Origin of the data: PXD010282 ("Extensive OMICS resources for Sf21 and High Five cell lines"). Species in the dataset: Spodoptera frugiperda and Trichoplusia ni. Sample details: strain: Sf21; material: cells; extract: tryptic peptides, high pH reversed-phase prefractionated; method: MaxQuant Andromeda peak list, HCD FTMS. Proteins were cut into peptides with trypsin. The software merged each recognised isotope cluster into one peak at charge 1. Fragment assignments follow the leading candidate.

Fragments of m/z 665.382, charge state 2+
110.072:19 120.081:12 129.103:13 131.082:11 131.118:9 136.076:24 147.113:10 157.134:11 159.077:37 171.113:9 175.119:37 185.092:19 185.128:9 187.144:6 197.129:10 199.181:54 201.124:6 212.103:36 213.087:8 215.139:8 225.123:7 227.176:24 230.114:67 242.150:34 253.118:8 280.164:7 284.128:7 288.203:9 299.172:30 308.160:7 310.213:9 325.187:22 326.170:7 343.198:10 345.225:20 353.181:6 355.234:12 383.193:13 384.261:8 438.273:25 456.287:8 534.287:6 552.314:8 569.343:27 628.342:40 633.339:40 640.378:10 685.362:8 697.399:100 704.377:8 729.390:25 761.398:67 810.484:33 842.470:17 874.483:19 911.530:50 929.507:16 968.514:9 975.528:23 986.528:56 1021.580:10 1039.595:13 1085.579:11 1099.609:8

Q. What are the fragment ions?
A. 175.119 (y1), 199.181 (a2), 227.176 (b2), 242.150 (int IGA), 288.203 (y2), 325.187 (int LQT-H2O), 343.198 (int LQT), 355.234 (b3), 438.273 (b4-H2O), 456.287 (b4), 569.343 (y5-CH4SO), 633.339 (y5), 640.378 (y6-CH4SO), 697.399 (y7-CH4SO), 704.377 (y6), 761.398 (y7), 810.484 (y8-CH4SO), 874.483 (y8), 911.530 (y9-CH4SO), 975.528 (y9), 1039.595 (y10-CH4SO), 1085.579 (y10-H2O)

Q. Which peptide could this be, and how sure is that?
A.
1. LLQTIGAPM(+15.99)TLR: 0.99

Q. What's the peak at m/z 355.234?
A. m/z 355.234 is due to b3, that is, the first 3 residues (LLQ), charge 1+.